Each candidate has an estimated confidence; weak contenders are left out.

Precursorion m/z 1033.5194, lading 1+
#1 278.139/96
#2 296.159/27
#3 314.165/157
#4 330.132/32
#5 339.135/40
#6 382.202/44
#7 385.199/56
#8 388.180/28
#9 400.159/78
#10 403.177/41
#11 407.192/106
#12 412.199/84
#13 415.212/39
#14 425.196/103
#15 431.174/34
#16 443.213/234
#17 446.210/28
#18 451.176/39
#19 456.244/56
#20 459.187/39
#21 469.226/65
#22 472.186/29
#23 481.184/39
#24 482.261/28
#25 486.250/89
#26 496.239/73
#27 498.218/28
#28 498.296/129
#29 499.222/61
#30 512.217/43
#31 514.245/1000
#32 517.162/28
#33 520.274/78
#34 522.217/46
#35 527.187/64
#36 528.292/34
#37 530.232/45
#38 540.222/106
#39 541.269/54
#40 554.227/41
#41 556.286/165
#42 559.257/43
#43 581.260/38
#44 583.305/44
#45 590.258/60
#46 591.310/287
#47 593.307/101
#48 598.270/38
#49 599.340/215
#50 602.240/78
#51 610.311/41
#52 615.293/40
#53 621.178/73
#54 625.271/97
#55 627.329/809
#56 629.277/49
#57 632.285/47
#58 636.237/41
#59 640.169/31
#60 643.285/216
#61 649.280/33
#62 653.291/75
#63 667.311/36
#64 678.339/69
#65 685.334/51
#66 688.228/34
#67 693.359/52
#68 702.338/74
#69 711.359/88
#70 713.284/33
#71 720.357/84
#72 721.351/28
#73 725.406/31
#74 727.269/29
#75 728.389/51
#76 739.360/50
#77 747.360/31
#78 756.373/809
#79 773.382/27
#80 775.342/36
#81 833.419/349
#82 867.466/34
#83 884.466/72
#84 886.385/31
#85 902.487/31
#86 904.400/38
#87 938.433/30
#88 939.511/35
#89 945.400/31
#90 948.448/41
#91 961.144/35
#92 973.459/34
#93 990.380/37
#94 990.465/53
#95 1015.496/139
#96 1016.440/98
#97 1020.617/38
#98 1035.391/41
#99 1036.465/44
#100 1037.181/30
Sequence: AEIEALEKM
Estimated confidence: high
Formula: C44H76N10O16S
Precursor error: -3.9 ppm
Intensity explained: 49%
Backbone bonds with an ion: 6 of 8
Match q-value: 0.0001
Residues the ladder does not order: A1-I3
Ion assignments:
407.192  y3
520.274  y4
591.310  y5
720.357  y6
314.165  b3
443.213  b4
514.245  b5
627.329  b6
756.373  b7
884.466  b8
702.338  y6-H2O
425.196  b4-H2O
496.239  b5-H2O
415.212  a4
486.250  a5
599.340  a6
1015.496  precursor-H2O
721.351  y6 isotope

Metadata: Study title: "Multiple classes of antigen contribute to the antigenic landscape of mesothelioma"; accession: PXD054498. The sample comes from Homo sapiens. Recorded for this sample: material: pleural effusion cells; clinical group: epithelioid malignant pleural mesothelioma; extract: HLA class I peptides (W6/32 immunoprecipitation). The peptides were analyzed without enzymatic digestion. MS/MS acquired on Bruker Daltonics timsTOF series.